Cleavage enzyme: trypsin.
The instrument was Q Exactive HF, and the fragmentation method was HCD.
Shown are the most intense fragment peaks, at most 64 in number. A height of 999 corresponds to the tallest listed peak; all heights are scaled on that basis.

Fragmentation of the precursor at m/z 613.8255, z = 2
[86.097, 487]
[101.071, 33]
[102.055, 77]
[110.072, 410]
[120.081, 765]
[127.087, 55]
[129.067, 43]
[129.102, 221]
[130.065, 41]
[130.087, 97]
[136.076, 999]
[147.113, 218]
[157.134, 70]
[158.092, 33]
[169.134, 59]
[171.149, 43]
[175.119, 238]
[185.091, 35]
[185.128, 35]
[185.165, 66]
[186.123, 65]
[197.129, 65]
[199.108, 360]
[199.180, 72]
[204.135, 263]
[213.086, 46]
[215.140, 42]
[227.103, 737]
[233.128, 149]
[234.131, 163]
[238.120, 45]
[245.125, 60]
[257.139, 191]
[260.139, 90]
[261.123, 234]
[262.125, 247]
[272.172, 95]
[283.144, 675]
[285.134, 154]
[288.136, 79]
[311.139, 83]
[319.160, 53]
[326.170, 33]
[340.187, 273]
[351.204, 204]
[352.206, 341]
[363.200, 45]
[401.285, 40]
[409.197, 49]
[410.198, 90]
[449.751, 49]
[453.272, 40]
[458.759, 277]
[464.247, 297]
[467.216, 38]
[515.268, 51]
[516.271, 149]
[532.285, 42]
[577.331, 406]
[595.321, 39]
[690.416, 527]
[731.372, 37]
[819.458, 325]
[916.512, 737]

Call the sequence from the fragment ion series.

The precursor's neutral mass is 1225.636 Da, given m/z 613.8255 and charge 2+.

The y ladder begins at 19.018 (water plus a proton) and is read from the C-terminus:
y1 175.119: +156.101 = R
y3 363.200: +188.081 = a gap consistent with G + M, or S + T
y4 464.247: +101.047 = T
y5 577.331: +113.084 = L/I
y6 690.416: +113.085 = L/I
y7 819.458: +129.042 = E
y8 916.512: +97.054 = P
Subtracting the last y ion from MH+: 310.13 = a gap consistent with F + Y

Sequence with mass gaps: (310.13 Da)PELLT(188.081 Da)R. L is written for L/I.

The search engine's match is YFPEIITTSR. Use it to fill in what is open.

The gap of 310.13 is YF, calculated 310.132.
The gap of 188.081 is TS, calculated 188.080.
Whole peptide: calculated 1225.634 Da, measured 1225.636.

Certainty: secure
Fragment matches: y1 at 175.119; y3 at 363.200; y4 at 464.247; y5 at 577.331; y6 at 690.416; y7 at 819.458; y8 at 916.512; y8++ at 458.759; b2 at 311.139; y1-NH3 at 158.092; y2-NH3 at 245.125; y8-H2O++ at 449.751; a2 at 283.144; int. IT-H2O at 197.129; int. PE-CO at 199.108; int. IT at 215.140; int. PE at 227.103; int. PEI at 340.187; int. PEII at 453.272; imm L/I at 86.097; imm E at 102.055; imm F at 120.081; imm Y at 136.076